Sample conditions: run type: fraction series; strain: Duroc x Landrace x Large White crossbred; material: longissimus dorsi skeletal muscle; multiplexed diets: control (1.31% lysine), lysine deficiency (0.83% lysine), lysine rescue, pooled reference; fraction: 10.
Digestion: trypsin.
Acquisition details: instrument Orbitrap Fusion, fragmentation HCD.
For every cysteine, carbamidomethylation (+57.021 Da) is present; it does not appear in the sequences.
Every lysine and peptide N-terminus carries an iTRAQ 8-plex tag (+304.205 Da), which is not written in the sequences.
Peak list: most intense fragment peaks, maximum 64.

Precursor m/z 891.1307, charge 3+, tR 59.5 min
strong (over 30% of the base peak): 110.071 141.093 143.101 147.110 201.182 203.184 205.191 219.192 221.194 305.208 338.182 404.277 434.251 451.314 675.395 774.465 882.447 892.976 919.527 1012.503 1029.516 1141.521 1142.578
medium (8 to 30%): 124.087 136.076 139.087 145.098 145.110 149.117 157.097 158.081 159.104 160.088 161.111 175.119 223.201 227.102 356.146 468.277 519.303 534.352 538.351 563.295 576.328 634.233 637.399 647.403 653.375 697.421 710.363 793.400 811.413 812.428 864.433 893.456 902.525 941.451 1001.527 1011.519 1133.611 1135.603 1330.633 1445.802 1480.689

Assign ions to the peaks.
  404.277 b1
  451.314 y1
  519.303 b2
  538.351 y2
  576.328 b3
  647.403 a4
  653.375 y3
  675.395 b4
  774.465 b5
  893.456 y5-NH3
  902.525 b6
  1011.519 y6
  1133.611 b9

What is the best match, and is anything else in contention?
VDGVVQSSGILDSVTEQDSK
Estimated confidence: 90%

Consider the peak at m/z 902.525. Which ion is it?
The peak at m/z 902.525 belongs to b6, i.e. the first 6 residues (VDGVVQ), charge 1+.

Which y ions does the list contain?
y1, y2, y3 and y6.